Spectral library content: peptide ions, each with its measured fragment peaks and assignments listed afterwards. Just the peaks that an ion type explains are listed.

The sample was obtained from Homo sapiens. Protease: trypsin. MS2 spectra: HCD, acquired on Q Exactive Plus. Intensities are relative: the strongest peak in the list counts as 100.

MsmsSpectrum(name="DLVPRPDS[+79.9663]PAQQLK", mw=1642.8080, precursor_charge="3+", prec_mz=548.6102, msms={
    201.123: (100.0, "a2"),
    229.118: (59.0, "b2"),
    609.832: (48.0, "y11-H3PO4²⁺"),
    254.161: (18.9, "internal PR"),
    658.820: (16.3, "y11²⁺"),
    684.402: (14.0, "y6"),
    659.370: (14.0, "y12-H3PO4²⁺"),
    466.242: (12.7, "internal PRPD"),
    129.102: (12.3, "y1-H2O"),
    147.113: (8.5, "y1"),
    260.197: (6.7, "y2"),
    130.086: (6.4, "y1-NH3"),
    965.508: (6.1, "y9-H3PO4"),
    753.423: (4.1, "y7-H3PO4"),
    371.229: (4.0, "y3-NH3"),
    370.243: (3.5, "y3-H2O"),
    516.314: (3.5, "y4"),
    353.230: (3.5, "internal VPR"),
    851.407: (3.2, "y7"),
    1063.480: (3.1, "y9"),
    388.254: (2.0, "y3"),
    425.215: (1.9, "internal PAQQ"),
    328.187: (1.7, "b3"),
    499.289: (1.5, "y4-NH3"),
    587.348: (1.5, "y5"),
    297.153: (1.4, "internal PAQ"),
    708.855: (1.4, "y12²⁺ 13C"),
    708.359: (1.4, "y12²⁺"),
    257.123: (1.2, "internal QQ")
})
Confidence: 99%